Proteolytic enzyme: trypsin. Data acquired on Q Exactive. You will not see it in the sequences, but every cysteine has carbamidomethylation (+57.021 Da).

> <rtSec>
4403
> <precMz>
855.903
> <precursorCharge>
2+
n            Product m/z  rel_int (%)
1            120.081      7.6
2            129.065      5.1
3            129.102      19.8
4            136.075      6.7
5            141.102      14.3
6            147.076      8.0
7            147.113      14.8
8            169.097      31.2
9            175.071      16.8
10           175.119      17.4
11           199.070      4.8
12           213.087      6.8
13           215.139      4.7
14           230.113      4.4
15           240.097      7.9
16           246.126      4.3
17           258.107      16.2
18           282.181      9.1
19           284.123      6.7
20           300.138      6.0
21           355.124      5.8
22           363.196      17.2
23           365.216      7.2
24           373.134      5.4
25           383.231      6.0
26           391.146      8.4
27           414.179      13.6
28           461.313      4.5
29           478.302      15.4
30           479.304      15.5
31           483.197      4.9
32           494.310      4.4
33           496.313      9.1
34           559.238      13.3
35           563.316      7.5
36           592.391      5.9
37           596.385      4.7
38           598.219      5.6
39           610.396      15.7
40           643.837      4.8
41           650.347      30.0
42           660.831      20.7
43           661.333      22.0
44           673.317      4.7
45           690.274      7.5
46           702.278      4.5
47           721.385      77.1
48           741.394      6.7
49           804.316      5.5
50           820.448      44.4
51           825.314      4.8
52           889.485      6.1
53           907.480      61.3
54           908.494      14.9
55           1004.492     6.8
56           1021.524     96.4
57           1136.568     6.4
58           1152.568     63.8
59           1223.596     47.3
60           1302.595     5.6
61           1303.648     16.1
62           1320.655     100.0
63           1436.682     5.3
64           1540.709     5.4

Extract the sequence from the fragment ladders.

Precursor m/z 855.903 at 2+ works out to 1709.791 Da neutral mass.

Take water plus a proton (19.018) as the start and read the y series from the C-terminus:
y1 175.119: +156.101 = R
y3 363.196: +188.077 = possibly G + M, or S + T (order not shown)
y5 563.316: +200.120 = possibly L/I + S, or T + V (order not shown)
y6 650.347: +87.031 = S
y7 721.385: +71.038 = A
y8 820.448: +99.063 = V
y9 907.480: +87.032 = S
y10 1021.524: +114.044 = N
y11 1152.568: +131.044 = M
y12 1223.596: +71.028 = A
y13 1320.655: +97.059 = P
Last y -> MH+ (whole peptide): 390.14 = a gap of unknown composition

b series, read from the N-terminus, beginning at a proton (1.007):
b2 175.071: +174.064 = a gap consistent with S + S
b4 391.146: +216.075 = possibly D + T, or E + S (order not shown)
b6 559.238: +168.092 = possibly A + P (order not shown)
b7 690.274: +131.036 = M
b8 804.316: +114.042 = N

These singly charged ions give only part of the sequence: {174.064}{216.075}PAMNSVAS{200.120}{188.077}R.

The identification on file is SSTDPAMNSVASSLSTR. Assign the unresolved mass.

174.064 Da is SS, whose residues add up to 174.064.
216.075 Da is TD, whose residues add up to 216.075.
200.120 Da is SL, whose residues add up to 200.116.
188.077 Da is ST, whose residues add up to 188.080.
Its calculated mass is 1709.789 Da, and the precursor gives 1709.791.

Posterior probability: 0.99
Fragment annotation:
141.102 int PA-CO
147.076 a2
169.097 int PA
175.071 b2
175.119 y1
213.087 int DP
258.107 b3-H2O
284.123 int DPA
300.138 int PAM
363.196 y3
373.134 b4-H2O
391.146 b4
414.179 int PAMN
559.238 b6
563.316 y5
650.347 y6
660.831 y13^2
661.333 y13^2+i
690.274 b7
721.385 y7
804.316 b8
820.448 y8
889.485 y9-H2O
907.480 y9
1004.492 y10-NH3
1021.524 y10
1152.568 y11
1223.596 y12
1303.648 y13-NH3
1320.655 y13